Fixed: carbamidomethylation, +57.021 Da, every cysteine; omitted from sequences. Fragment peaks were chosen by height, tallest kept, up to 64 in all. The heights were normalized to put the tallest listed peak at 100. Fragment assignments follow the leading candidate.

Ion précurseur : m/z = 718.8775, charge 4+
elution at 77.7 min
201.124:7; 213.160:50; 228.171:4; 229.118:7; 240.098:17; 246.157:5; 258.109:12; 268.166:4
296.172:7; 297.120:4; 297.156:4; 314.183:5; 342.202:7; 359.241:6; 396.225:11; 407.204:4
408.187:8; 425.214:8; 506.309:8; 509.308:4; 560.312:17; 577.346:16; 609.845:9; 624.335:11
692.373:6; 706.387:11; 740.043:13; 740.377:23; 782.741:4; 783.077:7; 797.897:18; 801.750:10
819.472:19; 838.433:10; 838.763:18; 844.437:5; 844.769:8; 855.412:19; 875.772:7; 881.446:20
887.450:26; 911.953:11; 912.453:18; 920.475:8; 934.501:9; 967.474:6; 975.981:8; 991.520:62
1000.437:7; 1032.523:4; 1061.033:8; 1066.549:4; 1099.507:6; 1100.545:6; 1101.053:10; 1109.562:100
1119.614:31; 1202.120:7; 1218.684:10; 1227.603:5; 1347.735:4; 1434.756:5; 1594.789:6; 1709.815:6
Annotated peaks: y2 at 246.157; y3 at 359.241; y4 at 506.309; y5 at 577.346; y6 at 706.387; y7 at 819.472; y8 at 934.501; y9 at 991.520; y10 at 1119.614; y10^2+ at 560.312; y11 at 1218.684; y11^2+ at 609.845; y12 at 1347.735; y13 at 1434.756; y14 at 1594.789; y14^2+ at 797.897; y15 at 1709.815; y15^2+ at 855.412; y16^2+ at 911.953; y17^2+ at 975.981; y18^2+ at 1032.523; y19^2+ at 1061.033; y20^2+ at 1109.562; y20^3+ at 740.043; y21^3+ at 782.741; y22^2+ at 1202.120; y22^3+ at 801.750; y23^3+ at 844.437; y24^3+ at 887.450; y25^3+ at 920.475; b2 at 213.160; b3 at 342.202; b23^3+ at 838.763; y17-NH3^2+ at 967.474; y20-NH3^2+ at 1101.053; b8-H2O^2+ at 396.225; int(VE-CO) at 201.124; int(VK) at 228.171; int(VE) at 229.118; int(EQ-H2O) at 240.098; int(EQ) at 258.109; int(PGL) at 268.166; int(QGK) at 314.183; int(PGLQL) at 509.308; int(PGLQLD) at 624.335; y20^3+ isotope at 740.377; y21^3+ isotope at 783.077; y23^3+ isotope at 844.769; y16^2+ isotope at 912.453
Top hit: LVEQGKPGLQLDCSEVKGDLEAFLAR
Reliability: 0.99
Mods: only the fixed ones; Chemical formula: C125H206N34O41S; Monoisotopic mass: 2871.4800 Da; Precursor mass error: +0.3 ppm; Intensity explained: 87%; Cleavages seen: 24 of 25; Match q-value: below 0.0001; Source protein: pyruvate dehydrogenase (NADP(+)) (EHI_051060, C4LTX6); Organism: Entamoeba histolytica; Order not fixed by the main ion series: A25-R26

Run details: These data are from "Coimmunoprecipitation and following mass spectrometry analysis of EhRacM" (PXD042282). The sample was obtained from Entamoeba histolytica HM-1:IMSS. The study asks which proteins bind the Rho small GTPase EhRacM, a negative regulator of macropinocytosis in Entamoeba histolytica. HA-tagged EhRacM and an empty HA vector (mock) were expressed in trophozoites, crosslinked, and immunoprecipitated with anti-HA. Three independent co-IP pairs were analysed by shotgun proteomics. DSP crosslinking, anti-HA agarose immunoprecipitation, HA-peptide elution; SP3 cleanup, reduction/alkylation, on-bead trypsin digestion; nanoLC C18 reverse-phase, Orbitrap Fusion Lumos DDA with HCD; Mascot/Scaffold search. Experimental condition: strain: HM-1:IMSS; material: trophozoites; genotype: empty vector (pEhEx-HA mock); treatment: DSP crosslinking; medium: BIS medium; extract: anti-HA co-immunoprecipitation eluate. The peptides result from digestion with trypsin. Note that the instrument was Orbitrap Fusion Lumos.